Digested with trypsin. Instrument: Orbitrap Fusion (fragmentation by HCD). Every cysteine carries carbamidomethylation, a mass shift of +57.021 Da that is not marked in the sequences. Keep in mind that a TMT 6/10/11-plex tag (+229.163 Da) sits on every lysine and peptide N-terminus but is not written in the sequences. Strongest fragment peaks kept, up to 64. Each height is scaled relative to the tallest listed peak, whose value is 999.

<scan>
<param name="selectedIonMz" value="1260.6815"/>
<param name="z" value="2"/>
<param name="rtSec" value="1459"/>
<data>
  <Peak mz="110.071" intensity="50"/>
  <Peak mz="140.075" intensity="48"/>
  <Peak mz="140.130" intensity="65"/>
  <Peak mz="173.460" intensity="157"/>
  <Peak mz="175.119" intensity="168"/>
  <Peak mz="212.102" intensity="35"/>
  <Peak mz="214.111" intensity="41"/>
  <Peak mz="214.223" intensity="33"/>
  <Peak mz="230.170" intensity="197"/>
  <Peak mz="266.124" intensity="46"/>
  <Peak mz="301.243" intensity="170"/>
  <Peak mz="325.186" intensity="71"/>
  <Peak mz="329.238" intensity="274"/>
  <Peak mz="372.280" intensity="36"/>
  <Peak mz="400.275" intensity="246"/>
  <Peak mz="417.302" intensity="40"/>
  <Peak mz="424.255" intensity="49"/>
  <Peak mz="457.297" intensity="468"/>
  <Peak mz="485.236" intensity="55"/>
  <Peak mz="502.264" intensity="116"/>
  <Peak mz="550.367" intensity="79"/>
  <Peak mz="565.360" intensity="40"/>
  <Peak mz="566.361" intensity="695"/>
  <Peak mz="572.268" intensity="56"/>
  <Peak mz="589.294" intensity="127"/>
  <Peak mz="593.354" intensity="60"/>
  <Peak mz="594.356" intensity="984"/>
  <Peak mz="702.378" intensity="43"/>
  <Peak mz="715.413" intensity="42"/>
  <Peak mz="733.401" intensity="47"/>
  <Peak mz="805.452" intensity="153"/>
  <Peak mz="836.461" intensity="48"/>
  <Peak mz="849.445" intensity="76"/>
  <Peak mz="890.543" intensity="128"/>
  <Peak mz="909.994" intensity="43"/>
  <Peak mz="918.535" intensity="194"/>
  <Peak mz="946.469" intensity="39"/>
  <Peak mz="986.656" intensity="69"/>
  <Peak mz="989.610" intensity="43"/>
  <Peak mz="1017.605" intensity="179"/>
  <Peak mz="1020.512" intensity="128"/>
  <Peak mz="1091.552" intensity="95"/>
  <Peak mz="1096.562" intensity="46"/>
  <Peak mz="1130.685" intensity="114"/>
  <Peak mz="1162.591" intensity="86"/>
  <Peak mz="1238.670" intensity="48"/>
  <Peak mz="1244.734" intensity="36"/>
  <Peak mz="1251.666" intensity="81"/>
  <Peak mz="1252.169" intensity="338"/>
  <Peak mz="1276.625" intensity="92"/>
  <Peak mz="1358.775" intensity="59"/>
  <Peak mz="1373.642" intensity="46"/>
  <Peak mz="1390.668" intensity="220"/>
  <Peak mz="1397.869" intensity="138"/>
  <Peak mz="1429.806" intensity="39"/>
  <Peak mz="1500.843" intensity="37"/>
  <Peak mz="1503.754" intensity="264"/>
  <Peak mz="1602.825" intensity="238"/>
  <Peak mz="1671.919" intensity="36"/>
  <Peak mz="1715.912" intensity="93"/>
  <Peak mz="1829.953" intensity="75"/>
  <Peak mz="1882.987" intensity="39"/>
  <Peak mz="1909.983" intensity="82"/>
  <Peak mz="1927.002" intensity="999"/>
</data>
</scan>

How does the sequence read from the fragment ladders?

The precursor sits at m/z 1260.6815 with charge 2+, so the neutral mass is 2519.348 Da.

Beginning at water plus a proton (19.018), read the y ions from the C-terminus:
y1 175.119: +156.101 = R
y? 502.264: +327.145 = a gap of unknown composition
y? 589.294: +87.030 = S
y? 702.378: +113.084 = L/I
y? 849.445: +147.067 = F
y? 1020.512: +171.067 = possibly G + N (order not shown)
y? 1091.552: +71.040 = A
y? 1162.591: +71.039 = A
y? 1276.625: +114.034 = N
y? 1390.668: +114.043 = N
y? 1503.754: +113.086 = L/I
y? 1602.825: +99.071 = V
y? 1715.912: +113.087 = L/I
y? 1829.953: +114.041 = N
y? 1927.002: +97.049 = P
MH+ - last y ion: 593.35 = a gap of unknown composition

b ions: N-terminus first, starting mass one proton (1.007):
b1 329.238: +328.231 = V with the terminal +229.16
b2 400.275: +71.037 = A
b3 457.297: +57.022 = G
b4 594.356: +137.059 = H
b6 805.452: +211.096 = possibly N + P (order not shown)
b7 918.535: +113.083 = L/I
b8 1017.605: +99.070 = V
b9 1130.685: +113.080 = L/I
b10 1244.734: +114.049 = N
b11 1358.775: +114.041 = N
b12 1429.806: +71.031 = A
b13 1500.843: +71.037 = A
b15 1671.919: +171.076 = possibly G + N (order not shown)

Combined: VAGHPNLVLNNAA<171.076>FLS<327.145>R. These steps give only the mass of each gap. Mass does not tell L from I, so L stands for either.

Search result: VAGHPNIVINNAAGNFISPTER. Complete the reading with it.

- GN: calculated 171.064, observed 171.076
- PTE: calculated 327.143, observed 327.145
Calculated mass 2519.345 Da; observed 2519.348 Da.

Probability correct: 0.99
Ions assigned: 110.071 is immonium H | 175.119 is y1 | 212.102 is int. PN | 230.170 is tag ion | 266.124 is int. AGH | 301.243 is a1 | 325.186 is int. PNI | 329.238 is b1 | 372.280 is a2 | 400.275 is b2 | 424.255 is int. PNIV | 457.297 is b3 | 485.236 is y4-NH3 | 502.264 is y4 | 566.361 is a4 | 572.268 is y5-NH3 | 589.294 is y5 | 594.356 is b4 | 702.378 is y6 | 715.413 is b12++ | 805.452 is b6 | 836.461 is b15++ | 849.445 is y7 | 890.543 is a7 | 909.994 is b16++ | 918.535 is b7 | 946.469 is y8-NH3 | 989.610 is a8 | 1017.605 is b8 | 1020.512 is y9 | 1091.552 is y10 | 1096.562 is y21++ | 1130.685 is b9 | 1162.591 is y11 | 1244.734 is b10 | 1251.666 is p-H2O++ | 1252.169 is p-NH3++ | 1276.625 is y12 | 1358.775 is b11 | 1373.642 is y13-NH3 | 1390.668 is y13 | 1429.806 is b12 | 1500.843 is b13 | 1503.754 is y14 | 1602.825 is y15 | 1671.919 is b15 | 1715.912 is y16 | 1829.953 is y17 | 1909.983 is y18-NH3 | 1927.002 is y18